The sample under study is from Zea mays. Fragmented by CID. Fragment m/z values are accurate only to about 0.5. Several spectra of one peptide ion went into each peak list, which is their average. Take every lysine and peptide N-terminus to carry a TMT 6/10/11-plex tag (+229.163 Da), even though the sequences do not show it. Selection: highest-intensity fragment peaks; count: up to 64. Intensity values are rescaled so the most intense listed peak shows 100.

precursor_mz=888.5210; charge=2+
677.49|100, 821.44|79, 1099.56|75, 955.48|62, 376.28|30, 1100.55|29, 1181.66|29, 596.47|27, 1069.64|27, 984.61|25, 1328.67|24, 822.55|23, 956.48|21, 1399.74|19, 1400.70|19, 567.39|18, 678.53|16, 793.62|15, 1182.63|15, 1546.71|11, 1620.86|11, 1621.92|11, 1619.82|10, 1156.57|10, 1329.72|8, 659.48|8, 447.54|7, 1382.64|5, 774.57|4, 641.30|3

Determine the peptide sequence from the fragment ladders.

The neutral mass calculated from the precursor m/z 888.5210 and charge 2+ is 1775.027 Da.

Reading the y ions from the C-terminus, with water plus a proton (19.018) as the start:
y1 376.28: +357.26 = K(+229.16)
y ion 677.49: +301.21 = a gap that fits D + W (order open)
y ion 955.48: +277.99 = a gap that fits D + Y, or F + M, or M + M(+15.99) (order open)
y ion 1181.66: +226.18 = a gap that fits E + P, or L/I + L/I (order open)
y ion 1328.67: +147.01 = F
y ion 1399.74: +71.07 = A
Whole peptide (MH+) minus the last y ion: 376.29 = F with the terminal +229.16

b series (read from the N-terminus; start 1.007, a proton):
b ion 821.44: +820.43 = residues not identified by this step
b ion 984.61: +163.17 = Y
b ion 1099.56: +114.95 = D

What the steps support is FAF<gap 226.18>YD<gap 301.21>K; they leave the rest open.

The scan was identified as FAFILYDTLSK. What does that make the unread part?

- IL: calculated 226.168, observed 226.18
- TLS: calculated 301.164, observed 301.21
Peptide mass: 1775.028 Da (calculated).

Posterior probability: 0.99
What each peak is: 376.28 y1, 567.39 a3, 659.48 y4-H2O, 677.49 y4, 678.53 y4+i, 774.57 y5-H2O, 821.44 b5, 822.55 b5+i, 955.48 y6, 956.48 y6+i, 984.61 b6, 1099.56 b7, 1100.55 b7+i, 1181.66 y8, 1328.67 y9, 1329.72 y9+i, 1399.74 y10